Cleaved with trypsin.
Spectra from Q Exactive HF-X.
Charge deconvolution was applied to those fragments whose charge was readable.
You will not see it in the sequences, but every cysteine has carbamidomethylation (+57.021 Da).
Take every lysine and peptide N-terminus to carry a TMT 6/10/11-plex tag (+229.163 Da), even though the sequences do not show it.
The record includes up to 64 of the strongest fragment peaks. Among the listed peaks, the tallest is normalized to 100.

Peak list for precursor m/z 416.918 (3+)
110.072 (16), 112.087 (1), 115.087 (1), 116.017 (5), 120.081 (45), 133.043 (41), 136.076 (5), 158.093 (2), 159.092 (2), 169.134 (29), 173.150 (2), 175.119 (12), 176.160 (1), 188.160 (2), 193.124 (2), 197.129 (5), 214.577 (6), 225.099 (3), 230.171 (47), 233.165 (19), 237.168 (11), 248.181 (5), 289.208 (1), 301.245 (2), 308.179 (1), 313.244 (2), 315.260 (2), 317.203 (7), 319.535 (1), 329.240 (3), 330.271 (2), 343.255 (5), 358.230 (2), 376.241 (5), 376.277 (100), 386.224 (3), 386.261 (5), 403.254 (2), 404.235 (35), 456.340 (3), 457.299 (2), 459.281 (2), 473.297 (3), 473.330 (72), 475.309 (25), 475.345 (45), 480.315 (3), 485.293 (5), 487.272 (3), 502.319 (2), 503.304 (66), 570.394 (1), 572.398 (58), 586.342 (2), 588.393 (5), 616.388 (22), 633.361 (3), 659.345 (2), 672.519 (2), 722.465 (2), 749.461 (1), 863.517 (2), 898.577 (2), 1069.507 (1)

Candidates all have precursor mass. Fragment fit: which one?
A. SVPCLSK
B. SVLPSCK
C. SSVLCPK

C, sequence SSVLCPK.

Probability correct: 95%
Peak labels:
376.28,y(1)
473.33,y(2)
237.17,y(2)(2+)
633.36,y(3)
317.20,b(1)
404.24,b(2)
503.30,b(3)
616.39,b(4)
386.22,b(2)-H2O
485.29,b(3)-H2O
289.21,a(1)
376.24,a(2)
475.31,a(3)
588.39,a(4)
133.04,immonium C(cam)
230.17,intact tag